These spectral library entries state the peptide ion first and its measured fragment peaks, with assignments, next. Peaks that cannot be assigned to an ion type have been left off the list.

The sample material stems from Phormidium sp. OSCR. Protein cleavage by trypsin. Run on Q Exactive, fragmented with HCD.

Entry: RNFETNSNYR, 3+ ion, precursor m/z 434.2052
102.0553	68	E immonium
112.0876	14	R-NH3 immonium
120.0810	61	F immonium
136.0757	37	Y immonium
157.1088	7	y1-H2O
158.0924	16	y1-NH3
175.1187	71	y1
216.0977	6	internal-TN
254.1252	7	b2-NH3
271.1514	62	b2
321.1538	14	y2-NH3
338.1816	49	y2
390.2239	62	a3
401.1924	8	b3-NH3
418.2200	100	b3
452.2273	30	y3
519.2664	26	a4
522.2279	5	y4-NH3
539.2556	86	y4
547.2618	92	b4
630.3008	27	b5-H2O
635.2877	7	y5-H2O
636.2740	24	y5-NH3
648.3101	18	b5
653.2975	40	y5
737.3226	21	y6-NH3
754.3434	21	y6
762.3556	14	b6
Estimated probability: 99%

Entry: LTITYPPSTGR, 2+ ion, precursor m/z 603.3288
86.0969	53	L/I immonium
131.0814	2	internal-TG-CO
136.0755	12	Y immonium
159.0779	2	internal-TG
175.1188	7	y1
187.1441	20	a2
197.1284	12	b2-H2O
215.1386	29	b2
237.1233	3	internal-TY-CO
247.1070	1	internal-TY-H2O
265.1176	3	internal-TY
298.1757	9	internal-TIT-H2O
307.6659	14	y6 2+
310.2119	10	b3-H2O
316.1862	5	internal-TIT
360.1903	7	internal-ITY-H2O
378.2012	4	internal-ITY
411.2589	9	b4-H2O
420.2187	2	y4
429.2722	4	b4
517.2721	10	y5
574.3223	3	b5-H2O
596.3097	3	y6-H2O
597.2982	4	y6-NH3
614.3248	100	y6
777.3878	24	y7
878.4342	29	y8
991.5231	8	y9
Estimated probability: 99%